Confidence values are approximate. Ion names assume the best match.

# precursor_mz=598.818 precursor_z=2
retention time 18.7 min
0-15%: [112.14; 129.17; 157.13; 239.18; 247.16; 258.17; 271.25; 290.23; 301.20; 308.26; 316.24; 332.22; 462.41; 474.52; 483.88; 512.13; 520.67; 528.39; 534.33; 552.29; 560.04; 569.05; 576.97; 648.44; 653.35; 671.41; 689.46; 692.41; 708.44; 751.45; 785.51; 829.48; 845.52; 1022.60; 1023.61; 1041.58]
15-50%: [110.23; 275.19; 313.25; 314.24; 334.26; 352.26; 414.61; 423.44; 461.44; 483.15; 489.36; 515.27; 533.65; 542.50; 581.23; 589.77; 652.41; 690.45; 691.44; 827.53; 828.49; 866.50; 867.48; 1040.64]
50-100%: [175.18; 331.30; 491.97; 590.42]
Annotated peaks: {"175.18": "y1+", "331.30": "y2+", "708.44": "y5+", "845.52": "y6+", "423.44": "y6++", "491.97": "y7++", "542.50": "y8++", "352.26": "b3+", "489.36": "b4+", "652.41": "b5+", "751.45": "b6+", "866.50": "b7+", "1022.60": "b8+", "313.25": "y2-H2O+", "314.24": "y2-NH3+", "528.39": "y4-NH3+", "690.45": "y5-H2O+", "691.44": "y5-NH3+", "827.53": "y6-H2O+", "828.49": "y6-NH3+", "334.26": "b3-H2O+", "589.77": "prec-H2O++", "110.23": "H immonium", "653.35": "b5+ isotope", "692.41": "y5-NH3+ isotope", "829.48": "y6-NH3+ isotope", "867.48": "b7+ isotope", "1023.61": "b8+ isotope"}
Best hit: LTHHYVDRR (confidence 0.99)
Calculated mass: 1195.6210 Da | Intensity explained: 58% | Bond coverage: 8 of 8 | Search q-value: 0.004 | Protein: Uncharacterized protein (Tb09.160.1790, Q38FL2) | Measured neutral mass: 1195.621 Da | Residues the ladder does not order: none

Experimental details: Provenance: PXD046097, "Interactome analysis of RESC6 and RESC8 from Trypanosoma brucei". Sample organism: Trypanosoma brucei. The sample: strain: procyclic form 29-13; material: mitochondrial extract; extract: streptavidin pulldown of biotinylated proteins; genotype: parental (no TurboID). Enzyme: trypsin. Instrument = Orbitrap Fusion Lumos; fragmentation = HCD. MS2 resolution: low (0.5 m/z tolerance).